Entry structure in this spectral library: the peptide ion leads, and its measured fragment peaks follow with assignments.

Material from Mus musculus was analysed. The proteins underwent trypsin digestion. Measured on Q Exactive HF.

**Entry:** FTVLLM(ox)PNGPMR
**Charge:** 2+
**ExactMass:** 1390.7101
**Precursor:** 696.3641
101.071 17
110.071 23
120.081 68 (imm. F)
129.102 29
136.075 89
141.102 14
147.112 16
169.097 12
175.118 30 (y1)
176.107 11
199.180 16
201.122 14
210.196 15
212.103 11
213.160 11
221.128 16 (a2)
227.175 19
231.112 48 (b2-H2O)
240.097 10
242.148 18
244.164 18
248.114 22
249.097 35
249.124 20 (b2)
249.160 72
257.124 10
266.125 29
267.108 15
277.153 63
283.140 22
301.187 12
330.180 48 (b3-H2O)
345.214 9
348.190 17 (b3)
370.210 8
390.238 16
413.212 39
467.734 17
497.308 9
500.096 8
526.303 9
548.281 9
554.224 22
582.778 25
591.292 9
591.782 16
600.294 20
671.327 100 (y6)
679.388 12
694.388 40
754.365 27 (y7-CH4SO)
764.357 14
808.427 16
809.437 17
818.359 37 (y7)
867.447 39 (y8-CH4SO)
871.408 9
931.443 27 (y8)
934.465 59
976.517 23
980.533 25 (y9-CH4SO)
1044.528 17 (y9)
1079.594 8 (y10-CH4SO)
1143.600 8 (y10)
How sure: 99%

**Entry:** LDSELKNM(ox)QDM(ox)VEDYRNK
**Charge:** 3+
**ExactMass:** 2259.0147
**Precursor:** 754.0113
110.071 17
129.102 94 (y1-H2O)
136.075 30 (imm. Y)
147.112 33 (y1)
175.119 18
183.112 41
189.086 15 (int SE-CO)
201.123 72 (a2)
217.081 35 (int SE)
229.117 90 (b2)
258.144 14
276.155 22
290.663 14 (y4^2+)
314.097 19 (int DSE-H2O)
316.127 17
330.164 15 (int SEL)
332.107 22 (int DSE)
347.170 17
417.255 13 (y3)
427.183 32 (b4-H2O)
439.215 37
440.175 24
445.191 36 (b4)
452.224 15
580.319 100 (y4)
625.304 19
655.290 14
656.638 18
678.312 20 (y5-NH3)
695.346 60 (y5)
696.330 17
725.365 20
732.676 21 (p-CH4SO^3+)
736.319 41
737.341 13
745.364 18
746.348 17
755.826 14
756.324 15
787.846 18
788.360 16
806.372 13 (y6-H2O)
807.367 14 (y6-NH3)
811.363 14
819.877 33 (y13-CH4SO^2+)
824.387 86 (y6)
851.869 19 (y13^2+)
876.411 17
909.404 14
923.455 41 (y7)
962.413 15
976.445 16
984.462 31 (y16-CH4SO^2+)
1006.497 21 (y8-CH4SO)
1016.446 13 (y16^2+)
1016.962 19
1017.449 13
1033.466 15
1041.967 22 (y17-CH4SO^2+)
1042.476 31 (y17-CH4SO^2+ M+1)
1070.492 21 (y8)
1073.963 14 (y17^2+)
1121.521 19 (y9-CH4SO)
1185.502 14
How sure: 99%

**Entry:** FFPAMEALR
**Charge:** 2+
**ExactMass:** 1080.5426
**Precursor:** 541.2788
101.071 3
110.071 7
116.070 8
120.081 100 (imm. F)
127.086 3
129.102 14
130.086 7
133.085 9
136.075 10
141.102 15 (int PA-CO)
143.081 7
147.112 9
157.133 3
158.092 3 (y1-NH3)
159.091 3
161.092 7
169.097 19 (int PA)
171.076 4
171.149 4
173.128 4
175.119 13 (y1)
185.165 4
186.123 3
187.107 3
189.086 5
199.180 16
201.124 3
204.134 13
209.620 9
217.133 3
226.117 3
227.174 6
233.164 11
261.157 13
263.101 3
267.148 25 (a2)
295.141 3 (b2)
298.141 4
301.058 4
303.057 3
317.215 3
318.144 7
319.159 5
359.240 4 (y3)
360.155 4
394.209 18 (y7^2+)
404.249 6
466.228 3
488.279 6 (y4)
519.275 6
557.337 4
613.297 3 (int PAMEAL)
619.322 19 (y5)
632.362 12
690.359 24 (y6)
728.321 4
745.444 7
765.371 3
787.411 39 (y7)
838.371 3
839.354 4
856.374 3
892.505 5
912.449 3
How sure: 99%

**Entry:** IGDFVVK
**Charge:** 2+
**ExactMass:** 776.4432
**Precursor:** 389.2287
102.055 6
110.071 8
112.087 5
119.049 3
120.080 85 (imm. F)
129.102 31 (y1-H2O)
130.086 19 (y1-NH3)
131.117 4
136.075 15
143.117 10 (a2)
147.112 33 (y1)
157.133 13
158.091 3
159.090 4
171.111 11 (b2)
173.127 3
175.118 26
191.080 7
199.179 3
201.122 27
209.696 13
219.148 7
223.064 5
228.132 3
228.170 7 (y2-H2O)
229.116 9
233.164 12
234.122 5
235.111 3
242.148 4
246.180 45 (y2)
247.143 6
262.117 6
263.102 10
266.149 3
271.175 3
275.168 3
286.138 5 (b3)
288.202 3
292.127 3
300.412 4
320.122 69 (int GDF)
345.250 9 (y3)
355.068 7
362.168 10 (int DFV)
373.186 5
374.171 4
391.197 16
402.244 6
412.229 4
419.191 50 (int GDFV)
430.263 7
490.261 6
492.245 3
492.316 20 (y4)
509.278 5
517.269 18
518.259 11
549.310 38
607.342 11 (y5)
608.354 3
660.348 3
664.362 100 (y6)
678.352 22
How sure: 99%

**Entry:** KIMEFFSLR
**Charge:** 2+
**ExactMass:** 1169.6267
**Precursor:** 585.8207
101.071 2
101.107 6 (a1)
102.055 3 (imm. E)
104.053 3 (imm. M)
110.071 4
120.081 16 (imm. F)
129.102 100
130.086 4
133.060 2
136.075 14
147.112 5
158.091 4 (y1-NH3)
159.076 4
159.091 3
173.128 3 (int SL-CO)
175.119 20 (y1)
183.149 3
185.164 2
187.071 5
197.164 17
199.179 2
201.122 4 (int SL)
203.117 2
211.143 3
214.190 5 (a2)
215.120 4
215.139 2
217.135 3
224.175 7 (b2-H2O)
225.159 3 (b2-NH3)
226.119 5
242.185 7 (b2)
261.089 4 (int ME)
265.118 2
271.176 3 (y2-NH3)
288.203 2 (y2)
300.414 3
312.154 3
317.634 3
340.188 3
346.167 2
350.134 3
355.215 3 (b3-H2O)
373.226 2 (b3)
375.234 5 (y3)
382.174 2 (int FFS)
391.678 2
406.686 2
408.158 3 (int MEF)
408.704 4
442.205 2
484.237 2
522.303 7 (y4)
603.360 5
669.371 23 (y5)
698.352 2
709.333 2
757.475 2
798.412 22 (y6)
927.532 4
929.452 88 (y7)
943.530 3
1042.537 34 (y8)
1052.512 3
How sure: 99%

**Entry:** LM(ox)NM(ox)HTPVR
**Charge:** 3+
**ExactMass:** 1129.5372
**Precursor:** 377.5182
101.071 10
102.055 18
104.053 28 (imm. M)
110.071 100 (imm. H)
112.087 6 (imm. R-NH3)
116.071 7
117.066 8
120.081 21
127.086 9
129.102 71
130.086 23
136.075 25
141.066 14
141.102 6
145.060 6
146.063 8
147.112 25
155.081 10
158.092 13 (y1-NH3)
159.076 9
169.133 18
173.128 6
175.119 51 (y1)
180.101 27
187.070 8
187.143 6
191.084 7
197.128 13 (b2-CH4SO)
199.107 7
209.103 7
210.379 7
217.136 6
223.155 9
251.150 15
262.085 11
274.645 27
296.166 7 (y5-H2O^2+)
313.683 20
320.687 6
322.187 38
333.122 11
343.173 14
371.236 20 (y3)
405.226 8
416.297 8
435.713 9 (y7^2+)
451.228 15
470.178 6
472.281 8 (y4)
474.267 9
477.228 13 (y8-CH4SO^2+)
509.231 7 (y8^2+)
529.310 15
531.253 7
534.270 12
538.270 6
545.340 19
548.281 87
621.302 35
640.366 6
644.407 7
685.343 19
741.453 9
756.374 8 (y6)
How sure: 98%